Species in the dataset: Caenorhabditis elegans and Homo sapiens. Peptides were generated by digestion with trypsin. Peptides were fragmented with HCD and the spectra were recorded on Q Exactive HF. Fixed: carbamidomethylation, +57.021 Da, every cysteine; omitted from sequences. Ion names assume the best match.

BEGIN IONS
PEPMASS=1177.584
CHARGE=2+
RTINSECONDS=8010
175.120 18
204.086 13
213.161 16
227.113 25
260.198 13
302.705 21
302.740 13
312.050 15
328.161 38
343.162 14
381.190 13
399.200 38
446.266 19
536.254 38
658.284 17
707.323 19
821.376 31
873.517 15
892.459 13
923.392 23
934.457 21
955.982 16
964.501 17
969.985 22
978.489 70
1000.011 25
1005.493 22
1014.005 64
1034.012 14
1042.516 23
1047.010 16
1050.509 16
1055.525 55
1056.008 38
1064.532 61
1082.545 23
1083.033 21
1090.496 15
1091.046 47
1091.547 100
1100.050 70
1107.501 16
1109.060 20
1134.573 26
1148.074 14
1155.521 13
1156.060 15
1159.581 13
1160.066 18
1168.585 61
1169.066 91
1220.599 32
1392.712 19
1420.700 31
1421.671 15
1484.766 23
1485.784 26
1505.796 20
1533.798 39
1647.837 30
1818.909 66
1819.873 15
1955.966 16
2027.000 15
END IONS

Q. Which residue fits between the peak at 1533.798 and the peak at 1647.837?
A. The match is asparagine (N): gap 114.039, residue mass 114.043.

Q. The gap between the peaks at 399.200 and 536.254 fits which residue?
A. Observed 137.054, residue mass 137.059, matched to histidine (H).

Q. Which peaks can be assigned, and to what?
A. 227.113 [y2 +AH], 328.161 [y3 +T], 399.200 [y4 +A], 536.254 [y5 +H], 707.323 [y7 +GN], 821.376 [y8 +N], 934.457 [y9 +I], 1134.573 [y11 +SI], 1091.547 [y21++], 923.392 [b9], 1107.501 [b11 +AL], 1220.599 [b12 +L], 1420.700 [b14 +SI], 1533.798 [b15 +I], 1647.837 [b16 +N], 1818.909 [b18 +GN], 1955.966 [b19 +H], 978.489 [b19++], 2027.000 [b20 +A], 1014.005 [b20++], 1064.532 [b21++ +T], 1100.050 [b22++ +A], 381.190 [y4-H2O], 1082.545 [y21-H2O++], 1083.033 [y21-NH3++], 1090.496 [b11-NH3], 969.985 [b19-NH3++], 1005.493 [b20-NH3++], 1055.525 [b21-H2O++], 1056.008 [b21-NH3++], 1091.046 [b22-H2O++], 1392.712 [a14], 1505.796 [a15], 1168.585 [prec-H2O++], 1169.066 [prec-NH3++]

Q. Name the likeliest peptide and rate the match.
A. GDTSGAYRDALLSIINGNHATAH - very strong

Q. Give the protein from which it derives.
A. Annexin (nex-1, G5EEA8, Caenorhabditis elegans), residues 300 to 322.

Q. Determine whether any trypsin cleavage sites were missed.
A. 1 (after R8).

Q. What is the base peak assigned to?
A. mz=1091.547; ion=y21++; description=the last 21 residues (TSGAYRDALLSIINGNHATAH), charge 2+

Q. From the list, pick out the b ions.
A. b9, b11, b12, b14, b15, b16, b18, b19, b20, b21 and b22.